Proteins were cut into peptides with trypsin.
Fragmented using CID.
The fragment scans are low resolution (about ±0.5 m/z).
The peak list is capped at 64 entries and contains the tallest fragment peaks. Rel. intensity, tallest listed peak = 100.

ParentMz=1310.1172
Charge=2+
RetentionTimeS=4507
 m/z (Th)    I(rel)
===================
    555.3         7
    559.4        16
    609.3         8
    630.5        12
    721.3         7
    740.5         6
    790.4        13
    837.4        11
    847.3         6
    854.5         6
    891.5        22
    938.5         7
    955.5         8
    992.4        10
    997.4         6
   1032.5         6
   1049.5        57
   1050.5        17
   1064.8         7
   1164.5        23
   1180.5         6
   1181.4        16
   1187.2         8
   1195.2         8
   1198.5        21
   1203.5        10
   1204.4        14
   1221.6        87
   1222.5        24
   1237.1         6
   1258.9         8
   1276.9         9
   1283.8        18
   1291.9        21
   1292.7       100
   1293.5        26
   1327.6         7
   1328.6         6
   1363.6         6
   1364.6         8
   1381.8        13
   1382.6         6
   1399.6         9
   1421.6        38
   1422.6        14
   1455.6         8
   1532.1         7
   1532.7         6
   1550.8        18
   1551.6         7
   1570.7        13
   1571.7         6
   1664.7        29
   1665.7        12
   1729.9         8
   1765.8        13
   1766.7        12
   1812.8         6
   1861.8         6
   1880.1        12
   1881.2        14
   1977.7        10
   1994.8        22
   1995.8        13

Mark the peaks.
y5: 559.4
y6: 630.5
y7: 790.4
y8: 891.5
y9: 992.4
y10: 1049.5
y11: 1164.5
y12: 1221.6
y13: 1292.7
y14: 1421.6
y15: 1550.8
y16: 1664.7
y17: 1765.8
y19++: 997.4
y23++: 1204.4
b5: 555.3
b7: 740.5
b8: 854.5
b9: 955.5
b11: 1198.5
b12: 1327.6
b14: 1455.6
b15: 1570.7
y10-NH3: 1032.5
y15-H2O: 1532.7
y18-H2O: 1861.8
y23-H2O++: 1195.2
b6-NH3: 609.3
b8-NH3: 837.4
b9-NH3: 938.5
b11-H2O: 1180.5
b11-NH3: 1181.4
b18-NH3: 1812.8
y10 M+1: 1050.5
y12 M+1: 1222.5
y13 M+1: 1293.5
b12 M+1: 1328.6
y14 M+1: 1422.6
y15 M+1: 1551.6
b15 M+1: 1571.7
y16 M+1: 1665.7
y17 M+1: 1766.7

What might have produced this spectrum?
LVQDVANNTNEEAGDGTTC(+57.02)ATVLAR (0.99)

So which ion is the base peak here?
The ion y13 gives the peak at m/z 1292.7; it corresponds to the last 13 residues (AGDGTTCATVLAR), charge 1+.

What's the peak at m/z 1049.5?
Assignment for m/z 1049.5: y10, i.e. the last 10 residues (GTTCATVLAR), charge 1+.

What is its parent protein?
Heat shock protein 60 (A0A8W8MC43), residues 94 to 118; it is shared, with other genes numbering 1.